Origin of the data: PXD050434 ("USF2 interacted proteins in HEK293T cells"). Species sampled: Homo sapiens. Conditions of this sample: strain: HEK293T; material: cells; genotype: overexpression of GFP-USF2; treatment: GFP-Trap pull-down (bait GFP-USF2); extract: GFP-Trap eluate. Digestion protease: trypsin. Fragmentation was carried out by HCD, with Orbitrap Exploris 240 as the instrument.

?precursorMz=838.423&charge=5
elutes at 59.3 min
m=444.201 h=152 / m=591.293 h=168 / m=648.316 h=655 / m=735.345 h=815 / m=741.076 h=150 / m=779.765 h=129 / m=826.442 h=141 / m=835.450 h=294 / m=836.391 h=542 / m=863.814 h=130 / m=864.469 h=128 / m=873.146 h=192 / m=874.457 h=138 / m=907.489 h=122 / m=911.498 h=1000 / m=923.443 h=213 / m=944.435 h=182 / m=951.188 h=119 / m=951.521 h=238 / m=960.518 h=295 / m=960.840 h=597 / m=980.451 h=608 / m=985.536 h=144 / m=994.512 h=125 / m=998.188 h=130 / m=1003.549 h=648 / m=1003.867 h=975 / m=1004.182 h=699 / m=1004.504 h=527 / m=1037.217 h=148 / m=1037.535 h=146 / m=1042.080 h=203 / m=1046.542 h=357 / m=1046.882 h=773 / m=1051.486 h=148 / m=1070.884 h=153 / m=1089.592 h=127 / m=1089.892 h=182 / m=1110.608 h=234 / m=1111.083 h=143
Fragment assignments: 591.293 (y5); 648.316 (y6); 735.345 (y7); 836.391 (y8); 980.451 (y10); 1051.486 (y11); 907.489 (b16²⁺); 985.536 (b18²⁺); 1042.080 (b19²⁺); 1110.608 (b20²⁺); 835.450 (b23³⁺); 873.146 (b24³⁺); 911.498 (b25³⁺); 960.518 (b26³⁺); 1046.542 (b28³⁺); 1046.882 (b28³⁺ isotope)
Sequence: IGLDDEEKLDLFRVVAGVLHLGNIDFEEAGSTSGGC[Carbamidomethyl]NLK, probable, 90%
Modified residues: carbamidomethylation on C36
Calculated mass: 4187.0845 Da
Backbone bonds with an ion: 14 of 38
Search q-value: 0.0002